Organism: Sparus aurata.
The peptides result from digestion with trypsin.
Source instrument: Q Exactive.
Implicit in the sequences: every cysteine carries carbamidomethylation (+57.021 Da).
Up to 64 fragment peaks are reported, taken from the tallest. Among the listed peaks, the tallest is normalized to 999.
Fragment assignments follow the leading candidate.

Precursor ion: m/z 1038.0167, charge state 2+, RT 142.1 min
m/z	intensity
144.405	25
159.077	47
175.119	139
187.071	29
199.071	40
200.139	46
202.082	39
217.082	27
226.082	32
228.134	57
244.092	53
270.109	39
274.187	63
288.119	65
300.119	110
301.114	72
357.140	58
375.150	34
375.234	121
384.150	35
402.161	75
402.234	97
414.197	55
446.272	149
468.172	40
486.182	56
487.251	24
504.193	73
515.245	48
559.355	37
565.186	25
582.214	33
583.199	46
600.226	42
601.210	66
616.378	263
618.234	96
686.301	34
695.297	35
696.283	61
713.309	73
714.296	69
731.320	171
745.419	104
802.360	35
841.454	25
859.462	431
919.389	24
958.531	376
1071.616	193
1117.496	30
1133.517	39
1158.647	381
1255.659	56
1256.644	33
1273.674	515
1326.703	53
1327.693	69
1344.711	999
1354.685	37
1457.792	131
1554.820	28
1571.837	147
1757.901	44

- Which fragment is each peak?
  y1 = 175.12; y2 = 274.19; y3 = 375.23; y4 = 446.27; y5 = 559.36; y6 = 616.38; y7 = 745.42; y8 = 859.46; y9 = 958.53; y10 = 1071.62; y11 = 1158.65; y12 = 1273.67; y13 = 1344.71; y14 = 1457.79; y15 = 1571.84; y17 = 1757.90; b2 = 217.08; b4 = 375.15; b5 = 504.19; b6 = 618.23; b7 = 731.32; b8 = 802.36; b11 = 1117.50; y8-H2O = 841.45; y12-H2O = 1255.66; y12-NH3 = 1256.64; y13-H2O = 1326.70; y13-NH3 = 1327.69; y15-NH3 = 1554.82; b2-H2O = 199.07; b3-H2O = 300.12; b4-H2O = 357.14; b5-H2O = 486.18; b6-H2O = 600.23; b6-NH3 = 601.21; b7-H2O = 713.31; b7-NH3 = 714.30; internal TG = 159.08; internal GE = 187.07; internal NI-CO = 200.14; internal EN-H2O = 226.08; internal NI = 228.13; internal EN = 244.09; internal TGE-H2O = 270.11; internal TGE = 288.12; internal GEN = 301.11; internal TGEN = 402.16; internal GENI = 414.20

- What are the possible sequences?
  DTTGENIADSLVNEGLATVR, very strong

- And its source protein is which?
  Staphylococcal nuclease domain-containing protein (SND1, A0A671Z3A8), residues 116 to 135.

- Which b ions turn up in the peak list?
  b2, b4, b5, b6, b7, b8 and b11.